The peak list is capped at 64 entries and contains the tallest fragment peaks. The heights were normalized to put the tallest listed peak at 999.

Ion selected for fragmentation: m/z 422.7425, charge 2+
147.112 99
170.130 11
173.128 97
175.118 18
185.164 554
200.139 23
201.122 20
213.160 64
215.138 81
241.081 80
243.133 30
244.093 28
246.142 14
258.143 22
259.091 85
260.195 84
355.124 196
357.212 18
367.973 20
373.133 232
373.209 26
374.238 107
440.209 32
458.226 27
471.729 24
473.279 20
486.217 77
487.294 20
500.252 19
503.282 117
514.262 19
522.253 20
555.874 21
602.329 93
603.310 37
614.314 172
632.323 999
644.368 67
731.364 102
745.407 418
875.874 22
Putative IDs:
1. VIEENIK	0.99
Precursor mass error: +0.3 ppm; Share of listed intensity explained: 82%; Bonds covered: 6 of 6; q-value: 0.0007; Protein: Acetyl-CoA carboxylase 1 (ACACA, Q13085); Protein positions: 2287-2293; Organism: Homo sapiens; Precursor neutral mass: 843.470 Da; Stretches of unproven order: none
Peak assignments: 147.112 = y1; 260.195 = y2; 374.238 = y3; 503.282 = y4; 632.323 = y5; 745.407 = y6; 373.209 = y6^2; 213.160 = b2; 357.212 = y3-17; 614.314 = y5-18; 185.164 = a2; 215.138 = IE-28 internal; 241.081 = EE-18 internal; 243.133 = IE internal; 244.093 = EN internal; 259.091 = EE internal; 355.124 = EEN-18 internal; 373.133 = EEN internal; 486.217 = IEEN internal

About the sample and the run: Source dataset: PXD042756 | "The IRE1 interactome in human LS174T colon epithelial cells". Sample organism: Homo sapiens. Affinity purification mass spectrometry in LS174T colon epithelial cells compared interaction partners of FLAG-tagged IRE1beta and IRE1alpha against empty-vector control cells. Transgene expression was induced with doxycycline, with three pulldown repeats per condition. Conditions of this sample: strain: LS174T; material: colon epithelial cell line. Digestion of the proteins employed trypsin. Note that the instrument was Q Exactive. Fragments with a clear isotope pattern were recalculated as singly charged ions.